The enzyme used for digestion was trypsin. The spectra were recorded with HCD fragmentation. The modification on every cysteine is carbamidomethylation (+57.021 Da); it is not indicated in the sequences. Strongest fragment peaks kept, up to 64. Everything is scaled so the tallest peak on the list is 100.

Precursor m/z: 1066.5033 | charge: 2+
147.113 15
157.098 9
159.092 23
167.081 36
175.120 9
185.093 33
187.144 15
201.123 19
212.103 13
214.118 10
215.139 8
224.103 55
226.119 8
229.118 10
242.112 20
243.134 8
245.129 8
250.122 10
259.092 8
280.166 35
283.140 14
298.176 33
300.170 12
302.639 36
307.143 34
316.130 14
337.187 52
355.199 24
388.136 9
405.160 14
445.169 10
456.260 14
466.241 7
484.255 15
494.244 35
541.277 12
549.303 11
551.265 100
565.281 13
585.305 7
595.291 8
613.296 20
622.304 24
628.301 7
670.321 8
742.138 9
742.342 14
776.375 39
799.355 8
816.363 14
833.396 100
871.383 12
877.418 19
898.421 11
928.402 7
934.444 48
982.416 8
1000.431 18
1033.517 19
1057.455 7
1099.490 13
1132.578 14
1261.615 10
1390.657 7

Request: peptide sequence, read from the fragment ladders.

The precursor, m/z 1066.5033 with charge state 2+, has neutral mass 2130.992 Da.

Stepping through the y ions from the C-terminus, beginning from water plus a proton (19.018):
y1 147.113: +128.095 = K
y2 307.143: +160.030 = C(+57.02)
y4 551.265: +244.122 = a gap that may be F + P, or L/I + M (this step gives no order)
y5 622.304: +71.039 = A
y7 833.396: +211.092 = a gap that may be N + P (this step gives no order)
y8 934.444: +101.048 = T
y9 1033.517: +99.073 = V
y10 1132.578: +99.061 = V
y11 1261.615: +129.037 = E
y12 1390.657: +129.042 = E
Intact peptide (MH+) less the final y ion: 741.34 = a gap, left open

Reading the b ions from the N-terminus, with a proton (1.007) as the start:
b2 185.093: +184.086 = a gap that may be P + S (this step gives no order)
b3 298.176: +113.083 = L/I
b4 484.255: +186.079 = W
b5 613.296: +129.041 = E
b6 742.342: +129.046 = E
b7 871.383: +129.041 = E
b8 1000.431: +129.048 = E
b9 1099.490: +99.059 = V

Putting the steps together: <184.086>LWEEEEVVT<211.092>A<244.122>CK. This is not a full sequence. I and L are not distinguished.

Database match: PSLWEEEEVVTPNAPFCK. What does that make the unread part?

184.086 = PS (calculated 184.085)
211.092 = PN (calculated 211.096)
244.122 = PF (calculated 244.121)
The whole peptide comes to 2130.993 Da, against 2130.992 measured.

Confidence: 0.99
Interpreted peaks: 147.113: y1+, 157.098: a2+, 159.092: imm(W), 167.081: b2-H2O+, 185.093: b2+, 201.123: internal SL, 212.103: internal PN, 229.118: internal EV, 245.129: internal PF, 259.092: internal EE, 280.166: b3-H2O+, 283.140: internal PNA, 298.176: b3+, 300.170: internal LW, 307.143: y2+, 316.130: internal WE, 388.136: internal EEE, 405.160: internal PFC, 445.169: internal WEE, 456.260: a4+, 466.241: b4-H2O+, 484.255: b4+, 551.265: y4+, 585.305: a5+, 595.291: b5-H2O+, 613.296: b5+, 622.304: y5+, 742.342: b6+, 816.363: y7-NH3+, 833.396: y7+, 871.383: b7+, 934.444: y8+, 982.416: b8-H2O+, 1000.431: b8+, 1033.517: y9+, 1099.490: b9+, 1132.578: y10+, 1261.615: y11+, 1390.657: y12+